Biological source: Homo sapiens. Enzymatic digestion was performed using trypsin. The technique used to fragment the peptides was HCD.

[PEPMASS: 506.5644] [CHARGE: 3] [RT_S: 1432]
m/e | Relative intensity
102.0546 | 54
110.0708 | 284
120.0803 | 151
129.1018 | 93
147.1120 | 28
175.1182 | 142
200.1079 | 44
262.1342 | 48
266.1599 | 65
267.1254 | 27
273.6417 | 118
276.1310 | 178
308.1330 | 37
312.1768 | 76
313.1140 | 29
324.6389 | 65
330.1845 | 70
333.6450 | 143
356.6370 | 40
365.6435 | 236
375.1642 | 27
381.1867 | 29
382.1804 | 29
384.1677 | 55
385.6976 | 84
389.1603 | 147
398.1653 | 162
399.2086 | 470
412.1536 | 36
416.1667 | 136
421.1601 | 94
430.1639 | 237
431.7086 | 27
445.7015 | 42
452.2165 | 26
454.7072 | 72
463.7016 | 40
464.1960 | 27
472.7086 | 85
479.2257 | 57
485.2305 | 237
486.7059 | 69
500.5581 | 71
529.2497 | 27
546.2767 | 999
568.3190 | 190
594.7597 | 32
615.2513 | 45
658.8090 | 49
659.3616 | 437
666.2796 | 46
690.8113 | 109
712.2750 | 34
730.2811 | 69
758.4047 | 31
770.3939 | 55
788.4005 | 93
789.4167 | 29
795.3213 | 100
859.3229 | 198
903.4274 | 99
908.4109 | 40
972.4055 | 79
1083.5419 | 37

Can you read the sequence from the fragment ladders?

The precursor has m/z 506.5644 and charge 3+, which gives a neutral mass of 1516.671 Da.

Beginning at water plus a proton (19.018), read the y ions from the C-terminus:
y1 175.1182: +156.1004 = R
y2 312.1768: +137.0586 = H
y3 399.2086: +87.0318 = S
y4 546.2767: +147.0681 = F
y5 659.3616: +113.0849 = L/I
y6 788.4005: +129.0389 = E
y7 903.4274: +115.0269 = D
From the final y ion to the full peptide (MH+): 614.25 = a gap, left open

Beginning at a proton (1.007), read the b ions from the N-terminus:
b2 266.1599: +265.1526 = maybe H + K; order not shown
b3 381.1867: +115.0268 = D
b5 615.2513: +234.0646 = maybe M(+15.99) + S; order not shown
b6 730.2811: +115.0298 = D
b7 859.3229: +129.0418 = E
b8 972.4055: +113.0826 = L/I

Partial sequence: {265.1526}D{234.0646}DELFSHR. Any L could be I.

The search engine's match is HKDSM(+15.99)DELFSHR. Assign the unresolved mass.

265.1526 = HK (calculated 265.154)
234.0646 = SM(+15.99) (calculated 234.067)
The peptide's calculated mass is 1516.673 Da.

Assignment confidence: confident, 99%
Assigned peaks: 175.1182 -> y1, 312.1768 -> y2, 399.2086 -> y3, 200.1079 -> y3 2+, 546.2767 -> y4, 273.6417 -> y4 2+, 659.3616 -> y5, 330.1845 -> y5 2+, 788.4005 -> y6, 903.4274 -> y7, 452.2165 -> y7 2+, 690.8113 -> y11 2+, 266.1599 -> b2, 381.1867 -> b3, 615.2513 -> b5, 308.1330 -> b5 2+, 730.2811 -> b6, 365.6435 -> b6 2+, 859.3229 -> b7, 430.1639 -> b7 2+, 972.4055 -> b8, 486.7059 -> b8 2+, 382.1804 -> y3-NH3, 529.2497 -> y4-NH3, 770.3939 -> y6-H2O, 385.6976 -> y6-H2O 2+, 658.8090 -> y11-CH4SO 2+, 666.2796 -> b6-CH4SO, 712.2750 -> b6-H2O, 356.6370 -> b6-H2O 2+, 795.3213 -> b7-CH4SO, 421.1601 -> b7-H2O 2+, 908.4109 -> b8-CH4SO, 485.2305 -> prec-CH4SO 3+, 500.5581 -> prec-H2O 3+, 102.0546 -> E immonium, 110.0708 -> H immonium, 120.0803 -> F immonium